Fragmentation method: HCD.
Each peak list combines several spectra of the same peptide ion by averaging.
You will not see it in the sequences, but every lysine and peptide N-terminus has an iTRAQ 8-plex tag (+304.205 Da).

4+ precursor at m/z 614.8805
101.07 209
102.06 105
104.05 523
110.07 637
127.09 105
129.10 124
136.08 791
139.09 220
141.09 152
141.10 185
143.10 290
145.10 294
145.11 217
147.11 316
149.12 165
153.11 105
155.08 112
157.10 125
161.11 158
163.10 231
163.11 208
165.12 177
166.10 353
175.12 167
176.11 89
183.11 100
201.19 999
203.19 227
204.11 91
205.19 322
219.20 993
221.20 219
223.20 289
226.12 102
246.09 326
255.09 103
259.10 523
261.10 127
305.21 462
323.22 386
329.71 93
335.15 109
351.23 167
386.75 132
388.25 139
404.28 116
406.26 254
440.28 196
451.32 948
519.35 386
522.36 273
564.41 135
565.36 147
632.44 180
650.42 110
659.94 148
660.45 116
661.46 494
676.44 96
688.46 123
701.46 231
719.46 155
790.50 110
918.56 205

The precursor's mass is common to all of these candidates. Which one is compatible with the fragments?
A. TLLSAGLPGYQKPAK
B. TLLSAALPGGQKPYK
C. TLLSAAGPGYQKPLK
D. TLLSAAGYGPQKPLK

Choice D (TLLSAAGYGPQKPLK). How many b and y ions match? 8 for A, 6 for B, 9 for C and 11 for D.

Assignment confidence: high, 99%
Explained peaks: Imm-Q (101.07) | Imm-Y (136.08) | intact tag (305.21) | b1 (406.26) | y1 (451.32) | b2 (519.35) | y2 (564.41) | b3 (632.44) | y6^2 (659.94) | y6^2 M+1 (660.45) | y3 (661.46) | y7^2 (688.46) | b4-H2O (701.46) | b4 (719.46) | b5 (790.50) | b7 (918.56)